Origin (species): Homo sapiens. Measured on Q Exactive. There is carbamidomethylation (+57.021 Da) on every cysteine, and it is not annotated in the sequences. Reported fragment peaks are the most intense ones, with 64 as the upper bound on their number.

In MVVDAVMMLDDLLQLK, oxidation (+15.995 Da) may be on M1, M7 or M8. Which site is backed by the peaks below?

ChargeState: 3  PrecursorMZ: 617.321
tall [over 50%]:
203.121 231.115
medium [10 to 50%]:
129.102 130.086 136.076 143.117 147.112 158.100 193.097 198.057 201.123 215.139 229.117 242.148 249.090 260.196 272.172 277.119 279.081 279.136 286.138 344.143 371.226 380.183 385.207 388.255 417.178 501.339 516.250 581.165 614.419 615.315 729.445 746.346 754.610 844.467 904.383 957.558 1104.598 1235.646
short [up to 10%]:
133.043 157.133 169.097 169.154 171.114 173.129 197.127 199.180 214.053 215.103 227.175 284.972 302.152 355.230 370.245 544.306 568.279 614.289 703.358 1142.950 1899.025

When tested against b7 at 746.346 and y9 at 1104.598, the placement at M8 holds and the placement at M7 does not. The evidence from b2 at 231.115, b5 at 516.250 and b6 at 615.315 fits M8 and not M1. The modification is located at M8, i.e. MVVDAVMM(+15.99)LDDLLQLK.

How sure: fairly confident
Peak labels: 129.102 (y1-H2O), 130.086 (y1-NH3), 143.117 (int AV-CO), 147.112 (y1), 171.114 (int AV), 199.180 (int LL-CO), 201.123 (int LD-CO), 203.121 (a2), 215.103 (int VD), 227.175 (int LL), 229.117 (int LD), 231.115 (b2), 242.148 (int LQ), 260.196 (y2), 279.081 (int MM(+15.99)), 286.138 (int VDA), 302.152 (int AVM), 344.143 (int LDD), 355.230 (int LLQ), 370.245 (y3-H2O), 371.226 (y3-NH3), 385.207 (int VVDA), 388.255 (y3), 417.178 (int DAVM), 501.339 (y4), 516.250 (b5), 614.419 (y5), 615.315 (b6), 703.358 (y12++), 729.445 (y6), 746.346 (b7), 844.467 (y7), 957.558 (y8), 1104.598 (y9), 1235.646 (y10)